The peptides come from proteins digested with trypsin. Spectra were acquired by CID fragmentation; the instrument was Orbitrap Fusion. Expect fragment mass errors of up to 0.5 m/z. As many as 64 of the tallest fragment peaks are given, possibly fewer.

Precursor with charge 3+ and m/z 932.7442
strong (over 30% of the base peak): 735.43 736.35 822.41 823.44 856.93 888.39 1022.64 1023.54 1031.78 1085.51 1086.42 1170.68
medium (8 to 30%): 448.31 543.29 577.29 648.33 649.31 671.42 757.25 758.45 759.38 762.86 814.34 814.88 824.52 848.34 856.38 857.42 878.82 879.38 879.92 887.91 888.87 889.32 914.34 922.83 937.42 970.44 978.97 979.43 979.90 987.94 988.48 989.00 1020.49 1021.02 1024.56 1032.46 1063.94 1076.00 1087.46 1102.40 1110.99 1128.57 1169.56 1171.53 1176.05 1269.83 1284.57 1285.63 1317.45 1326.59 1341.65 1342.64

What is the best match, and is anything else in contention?
AFHVSESPDDPTGDGDFSLSSAEGMLK
Estimated probability: 0.99
Competing matches: -

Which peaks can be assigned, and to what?
448.31: y4
543.29: b10^2
577.29: y5
648.33: y6
649.31: y6 13C
671.42: b6 or y13^2
735.43: y7
736.35: y7 13C
757.25: b15^2 or y15^2
758.45: b7
814.34: b16^2
822.41: y8
856.38: y17^2
887.91: b17^2
914.34: y18^2
970.44: b9
987.94: b19^2
1022.64: y10
1031.78: b20^2
1063.94: y21^2
1085.51: b10
1169.56: y11
1284.57: y12
1285.63: y12 13C
1341.65: y13
1342.64: y13 13C

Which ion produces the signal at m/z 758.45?
Peak at m/z 758.45, assigned b7: the first 7 residues (AFHVSES), charge 1+.

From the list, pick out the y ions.
y4, y5, y6, y7, y8, y10, y11, y12, y13, y17, y18 and y21.